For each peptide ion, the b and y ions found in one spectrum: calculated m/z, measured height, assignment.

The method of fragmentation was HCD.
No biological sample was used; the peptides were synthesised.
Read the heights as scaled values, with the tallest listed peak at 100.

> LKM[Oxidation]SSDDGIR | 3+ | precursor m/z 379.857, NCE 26
173.12;1 <y3++>
175.12;39 <y1>
195.11;2 <b3++>
230.63;4 <y4++>
238.63;2 <b4++>
242.19;7 <b2>
282.15;2 <b5++>
288.20;12 <y2>
339.66;9 <b6++>
345.22;100 <y3>
389.22;2 <b3>
397.17;2 <b7++>
460.25;80 <y4>
476.25;7 <b4>
512.74;58 <y9++>
563.29;2 <b5>
575.28;55 <y5>
662.31;7 <y6>
678.31;3 <b6>
749.34;12 <y7>
896.38;2 <y8>

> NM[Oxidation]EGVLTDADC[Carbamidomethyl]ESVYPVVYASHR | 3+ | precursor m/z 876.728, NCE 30
175.12;8 <y1>
262.09;20 <b2>
391.13;7 <b3>
399.21;4 <y3>
448.15;13 <b4>
464.75;23 <y8++>
470.25;7 <y4>
546.29;17 <y9++>
547.22;18 <b5>
633.31;22 <y5>
660.30;11 <b6>
732.38;18 <y6>
761.35;3 <b7>
831.45;10 <y7>
928.50;100 <y8>
947.41;3 <b9>
984.94;9 <y17++>
1041.48;14 <y18++>
1062.44;6 <b10>
1091.56;48 <y9>
1119.53;4 <y20++>
1184.05;6 <y21++>
1190.63;7 <y10>
1277.66;11 <y11>

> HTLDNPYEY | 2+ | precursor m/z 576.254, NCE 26
182.08;31 <y1>
239.11;3 <b2>
291.14;3 <b5++>
311.12;7 <y2>
339.66;30 <b6++>
352.20;1 <b3>
421.20;10 <b7++>
467.22;5 <b4>
485.72;3 <b8++>
571.24;5 <y4>
581.27;100 <b5>
678.32;5 <b6>
841.38;35 <b7>
970.43;36 <b8>

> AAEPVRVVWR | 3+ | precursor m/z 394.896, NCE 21
143.08;19 <b2>
272.12;4 <b3>
358.22;3 <y5++>
361.20;4 <y2>
407.76;1 <y6++>
456.28;94 <y7++>
460.27;1 <y3>
520.80;100 <y8++>
556.32;50 <y9++>